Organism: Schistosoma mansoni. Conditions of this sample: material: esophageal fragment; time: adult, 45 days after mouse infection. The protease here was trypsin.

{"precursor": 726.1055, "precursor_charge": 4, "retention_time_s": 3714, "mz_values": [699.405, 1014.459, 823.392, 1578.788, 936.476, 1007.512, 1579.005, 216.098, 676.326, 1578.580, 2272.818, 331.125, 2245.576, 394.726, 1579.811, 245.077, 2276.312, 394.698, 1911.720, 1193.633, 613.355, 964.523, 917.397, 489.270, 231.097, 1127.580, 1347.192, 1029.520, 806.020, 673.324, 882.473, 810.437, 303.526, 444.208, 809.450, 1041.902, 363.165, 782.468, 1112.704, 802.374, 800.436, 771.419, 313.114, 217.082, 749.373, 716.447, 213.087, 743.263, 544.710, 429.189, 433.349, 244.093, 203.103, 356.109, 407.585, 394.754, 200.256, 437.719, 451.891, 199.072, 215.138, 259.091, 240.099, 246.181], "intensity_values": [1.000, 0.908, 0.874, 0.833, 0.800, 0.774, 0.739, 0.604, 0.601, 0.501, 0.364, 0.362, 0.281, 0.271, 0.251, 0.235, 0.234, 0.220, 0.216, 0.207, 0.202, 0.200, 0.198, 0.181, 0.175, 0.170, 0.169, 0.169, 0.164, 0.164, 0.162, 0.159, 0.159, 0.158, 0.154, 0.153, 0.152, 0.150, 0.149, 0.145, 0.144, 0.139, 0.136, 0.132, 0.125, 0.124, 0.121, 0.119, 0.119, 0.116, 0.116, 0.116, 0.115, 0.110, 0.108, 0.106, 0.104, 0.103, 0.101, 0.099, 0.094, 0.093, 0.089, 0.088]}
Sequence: KLLEEWTEEDEQLMYHQPINEVK
Confidence: 90%
Lower-ranked matches: n/a
Chemical formula: C129H197N31O43S
Calculated mass: 2900.3902 Da
Share of listed intensity explained: 15%
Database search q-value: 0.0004
Protein's organism: Schistosoma mansoni
Neutral mass: 2900.393 Da
Ions assigned: 699.405 -> y6 | 613.355 -> b5 | 964.523 -> y8 | 489.270 -> y4 | 1127.580 -> y9 | 1029.520 -> b8 | 882.473 -> b7-H2O | 810.437 -> y7-NH3 | 809.450 -> y7-H2O | 246.181 -> y2
Probably co-isolated: SQFLQVFNNSPDETAYYR/3 at m/z 727.01, with 216.098 -> b2 | 363.165 -> b3 | 802.374 -> y6 | 917.397 -> y7 | 1014.459 -> y8